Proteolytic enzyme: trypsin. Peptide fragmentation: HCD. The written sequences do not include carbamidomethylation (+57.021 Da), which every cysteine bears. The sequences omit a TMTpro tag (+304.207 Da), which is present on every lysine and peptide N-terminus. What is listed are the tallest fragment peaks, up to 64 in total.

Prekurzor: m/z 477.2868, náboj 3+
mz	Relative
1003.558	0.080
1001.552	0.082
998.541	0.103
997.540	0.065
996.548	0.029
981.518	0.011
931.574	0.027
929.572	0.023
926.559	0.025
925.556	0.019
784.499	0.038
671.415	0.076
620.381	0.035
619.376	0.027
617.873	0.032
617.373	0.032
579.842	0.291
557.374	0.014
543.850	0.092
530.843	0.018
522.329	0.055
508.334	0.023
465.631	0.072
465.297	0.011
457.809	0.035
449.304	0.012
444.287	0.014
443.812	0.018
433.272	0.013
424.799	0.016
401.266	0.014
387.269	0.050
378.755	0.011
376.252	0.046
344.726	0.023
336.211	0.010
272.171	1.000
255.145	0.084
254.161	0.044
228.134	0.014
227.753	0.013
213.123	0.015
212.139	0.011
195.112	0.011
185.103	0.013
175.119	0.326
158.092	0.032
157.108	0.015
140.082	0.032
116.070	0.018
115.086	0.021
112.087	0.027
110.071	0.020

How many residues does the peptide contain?
9 residues.

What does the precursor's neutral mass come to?
From (m/z − 1.00728) × 3 we get 1428.839 Da.

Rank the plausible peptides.
RLNILEDPR 0.99

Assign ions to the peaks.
[(175.119, "y1"), (272.171, "y2"), (344.726, "b3(2+)"), (401.266, "b4(2+)"), (457.809, "b5(2+)"), (522.329, "b6(2+)"), (579.842, "b7(2+)"), (157.108, "y1-18"), (158.092, "y1-17"), (254.161, "y2-18"), (255.145, "y2-17"), (557.374, "b2-17"), (671.415, "b3-17"), (336.211, "b3-17(2+)"), (784.499, "b4-17"), (228.134, "int(LN)"), (112.087, "immonium R-17")]

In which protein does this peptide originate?
Zinc finger protein neuro-d4 (DPF1, Q92782), residues 83 to 91.